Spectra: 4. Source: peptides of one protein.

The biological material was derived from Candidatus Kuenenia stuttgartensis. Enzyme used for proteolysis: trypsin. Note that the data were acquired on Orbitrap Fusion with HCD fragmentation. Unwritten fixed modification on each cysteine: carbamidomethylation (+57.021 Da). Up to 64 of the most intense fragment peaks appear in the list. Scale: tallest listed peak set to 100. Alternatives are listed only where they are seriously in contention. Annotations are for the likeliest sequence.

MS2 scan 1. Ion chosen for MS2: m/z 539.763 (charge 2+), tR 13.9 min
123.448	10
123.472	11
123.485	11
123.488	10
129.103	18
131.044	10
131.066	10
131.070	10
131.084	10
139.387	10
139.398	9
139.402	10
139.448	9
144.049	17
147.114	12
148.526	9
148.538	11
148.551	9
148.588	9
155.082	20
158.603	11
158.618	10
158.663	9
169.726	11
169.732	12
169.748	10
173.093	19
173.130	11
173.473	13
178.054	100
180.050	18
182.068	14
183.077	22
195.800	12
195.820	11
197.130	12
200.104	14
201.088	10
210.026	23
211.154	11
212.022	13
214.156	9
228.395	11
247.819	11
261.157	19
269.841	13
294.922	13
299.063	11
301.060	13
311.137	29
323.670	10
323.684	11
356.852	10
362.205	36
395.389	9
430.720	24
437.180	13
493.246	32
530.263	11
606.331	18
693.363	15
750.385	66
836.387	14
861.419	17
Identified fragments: y7+ at 750.385 | y3+ at 362.205 | y4+ at 493.246 | b3-H2O+ at 311.137 | y8-H2O++ at 430.720 | b2-H2O+ at 183.077 | y2+ at 261.157 | a2+ at 173.093 | y5+ at 606.331 | y1-H2O+ at 129.103 | y8-NH3+ at 861.419 | y6+ at 693.363 | y1+ at 147.114 | b2+ at 201.088
Leading candidate: EAQGSLMTNK (very strong)

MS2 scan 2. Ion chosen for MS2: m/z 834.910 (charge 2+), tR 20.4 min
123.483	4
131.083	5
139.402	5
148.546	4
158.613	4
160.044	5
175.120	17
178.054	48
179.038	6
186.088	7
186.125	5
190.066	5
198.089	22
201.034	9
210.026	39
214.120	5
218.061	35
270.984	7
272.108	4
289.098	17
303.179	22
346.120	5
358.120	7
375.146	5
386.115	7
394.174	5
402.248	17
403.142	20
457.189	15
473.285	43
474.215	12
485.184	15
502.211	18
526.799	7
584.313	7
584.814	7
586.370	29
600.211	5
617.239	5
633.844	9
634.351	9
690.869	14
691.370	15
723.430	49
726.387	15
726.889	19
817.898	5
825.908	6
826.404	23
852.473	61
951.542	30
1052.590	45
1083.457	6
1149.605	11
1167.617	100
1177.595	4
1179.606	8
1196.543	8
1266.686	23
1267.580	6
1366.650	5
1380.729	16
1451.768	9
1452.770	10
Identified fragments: y10+ at 1167.617 | y7+ at 852.473 | y6+ at 723.430 | y9+ at 1052.590 | y4+ at 473.285 | b2+ at 218.061 | y8+ at 951.542 | y5+ at 586.370 | y11+ at 1266.686 | prec-NH3++ at 826.404 | y2+ at 303.179 | b4+ at 403.142 | y13++ 13C at 726.889 | b5+ at 502.211 | y3+ at 402.248 | b3+ at 289.098 | y1+ at 175.120 | y12+ at 1380.729 | b5-NH3+ at 485.184 | y12++ 13C at 691.370 | y13++ at 726.387 | y12++ at 690.869 | a5+ at 474.215 | y10-H2O+ at 1149.605 | y13+ 13C at 1452.770 | y11++ 13C at 634.351 | y11++ at 633.844 | y13+ at 1451.768 | b11+ at 1196.543 | y9++ at 526.799 | y10++ 13C at 584.814 | internal AN at 186.088 | b4-NH3+ at 386.115 | y10++ at 584.313 | b10+ at 1083.457 | b12+ at 1267.580 | prec-H2O++ at 825.908 | internal NV at 214.120 | b6-NH3+ at 600.211 | a2+ at 190.066 | b13+ at 1366.650 | internal CAN at 346.120 | b6+ at 617.239 | internal NV-CO at 186.125 | a4+ at 375.146
Leading candidate: GCANVDTVEHLAVQR (very strong)

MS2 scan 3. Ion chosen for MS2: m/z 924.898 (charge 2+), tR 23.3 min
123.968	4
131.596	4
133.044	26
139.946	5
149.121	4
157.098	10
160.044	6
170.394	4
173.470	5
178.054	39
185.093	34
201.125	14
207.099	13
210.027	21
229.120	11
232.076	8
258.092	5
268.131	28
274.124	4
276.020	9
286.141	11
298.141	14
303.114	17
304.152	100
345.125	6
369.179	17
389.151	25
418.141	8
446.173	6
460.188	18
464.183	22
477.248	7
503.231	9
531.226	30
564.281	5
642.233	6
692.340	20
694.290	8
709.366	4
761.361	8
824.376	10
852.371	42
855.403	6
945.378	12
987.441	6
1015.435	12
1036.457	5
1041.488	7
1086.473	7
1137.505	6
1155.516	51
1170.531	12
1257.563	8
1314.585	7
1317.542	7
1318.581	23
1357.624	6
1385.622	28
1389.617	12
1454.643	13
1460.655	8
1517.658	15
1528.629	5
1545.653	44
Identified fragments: y3+ at 304.152 | y11+ at 1155.516 | b14+ at 1545.653 | internal PS at 185.093 | b5+ at 531.226 | b13+ at 1385.622 | Imm-C(cam) at 133.044 | b3+ at 389.151 | y12+ at 1318.581 | y4+ at 464.183 | b4+ at 460.188 | internal CAA at 303.114 | a14+ at 1517.658 | a2+ at 201.125 | y2+ at 207.099 | y9+ at 945.378 | y13+ at 1389.617 | b10+ at 1170.531 | b2+ at 229.120 | y3-H2O+ at 286.141 | internal PS-CO at 157.098 | a5+ at 503.231 | b11+ at 1257.563 | y14+ at 1460.655 | b6+ at 694.290 | internal CA at 232.076 | b12+ at 1314.585 | b9+ at 1041.488 | internal PLHE at 477.248 | a13+ at 1357.624 | y11-H2O+ at 1137.505 | internal CPS at 345.125 | y4-H2O+ at 446.173 | internal PLHES at 564.281 | internal CP at 258.092 | internal LC at 274.124
Leading candidate: DLCAAYPLHESGACPST (very strong)

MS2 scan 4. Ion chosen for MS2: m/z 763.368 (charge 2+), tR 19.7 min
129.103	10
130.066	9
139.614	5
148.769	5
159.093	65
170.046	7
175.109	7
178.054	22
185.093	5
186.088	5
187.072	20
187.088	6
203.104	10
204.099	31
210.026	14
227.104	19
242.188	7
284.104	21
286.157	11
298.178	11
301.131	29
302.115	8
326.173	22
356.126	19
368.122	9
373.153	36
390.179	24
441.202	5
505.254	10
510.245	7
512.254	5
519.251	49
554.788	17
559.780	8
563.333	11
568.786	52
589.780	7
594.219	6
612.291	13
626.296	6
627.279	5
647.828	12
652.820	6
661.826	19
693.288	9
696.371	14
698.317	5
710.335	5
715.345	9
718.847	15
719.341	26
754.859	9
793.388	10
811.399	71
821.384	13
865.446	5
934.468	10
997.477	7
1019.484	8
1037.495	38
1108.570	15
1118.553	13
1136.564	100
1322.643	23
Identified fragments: b10+ at 1136.564 | b7+ at 811.399 | Imm-W at 159.093 | b10++ at 568.786 | b9++ at 519.251 | b9+ at 1037.495 | y3-NH3+ at 373.153 | y2+ at 204.099 | internal WN at 301.131 | y3+ at 390.179 | b11+ at 1322.643 | internal PEV at 326.173 | y2-NH3+ at 187.072 | b11++ at 661.826 | internal PE at 227.104 | b12++ at 718.847 | a10+ at 1108.570 | b6+ at 696.371 | b10-H2O+ at 1118.553 | b3-H2O+ at 298.178 | b5-H2O+ at 563.333 | internal VW at 286.157 | b2+ at 203.104 | b7-H2O+ at 793.388 | internal HDD at 368.122 | prec-NH3++ at 754.859 | y6+ at 715.345 | b10-H2O++ at 559.780 | b9-H2O+ at 1019.484 | b9-H2O++ at 510.245 | a2+ at 175.109 | internal LK at 242.188 | b11-H2O++ at 652.820 | internal PEVWN at 626.296 | b2-H2O+ at 185.093 | y6-NH3+ at 698.317 | y2-H2O+ at 186.088 | b12-NH3++ at 710.335 | internal PEVW at 512.254 | internal DPEV at 441.202
Leading candidate: TTLKHDDPEVWNA (very strong)

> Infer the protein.
Serine hydroxymethyltransferase (glyA, A0A2C9CE24, Kuenenia stuttgartiensis).

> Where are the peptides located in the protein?
TTLKHDDPEVWNA (2-14), EAQGSLMTNK (41-50), GCANVDTVEHLAVQR (63-77), DLCAAYPLHESGACPST (402-418).

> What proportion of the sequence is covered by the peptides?
A total of 55 of 419 residues (13%).